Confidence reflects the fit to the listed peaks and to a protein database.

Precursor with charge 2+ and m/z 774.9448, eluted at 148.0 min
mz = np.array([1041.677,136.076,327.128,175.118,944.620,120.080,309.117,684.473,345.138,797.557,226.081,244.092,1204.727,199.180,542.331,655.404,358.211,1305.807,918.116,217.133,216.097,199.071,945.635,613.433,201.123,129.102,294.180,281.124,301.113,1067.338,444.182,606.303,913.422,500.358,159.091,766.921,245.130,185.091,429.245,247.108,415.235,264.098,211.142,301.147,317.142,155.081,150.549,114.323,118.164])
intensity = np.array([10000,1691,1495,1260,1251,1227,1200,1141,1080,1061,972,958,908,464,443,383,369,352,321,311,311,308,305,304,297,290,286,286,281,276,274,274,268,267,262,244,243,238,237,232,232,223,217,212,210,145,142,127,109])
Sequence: ENTYPFLALIVLR (secure, 99%)
Elemental formula: C74H117N17O19
Calculated monoisotopic mass: 1547.8712 Da
Cleavages seen: 9 of 12
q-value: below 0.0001
Order not shown by the fragments: E1-N2, I10-L12
Labelled peaks: y1 at 175.118; y4 at 500.358; y5 at 613.433; y6 at 684.473; y7 at 797.557; y8 at 944.620; y9 at 1041.677; y10 at 1204.727; b2 at 244.092; b3 at 345.138; b2-18 at 226.081; b3-18 at 327.128; a2 at 216.097; a3 at 317.142; int PFL at 358.211; int PFLA at 429.245; int PFLAL at 542.331; imm(F) at 120.080; imm(Y) at 136.076

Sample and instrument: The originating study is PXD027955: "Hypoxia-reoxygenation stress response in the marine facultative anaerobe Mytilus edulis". The specimen is from Mytilus edulis. Sample conditions: material: digestive gland mitochondria; extract: phosphoprotein enrichment; treatment: normoxic control. Protease: trypsin. MS used: Q Exactive.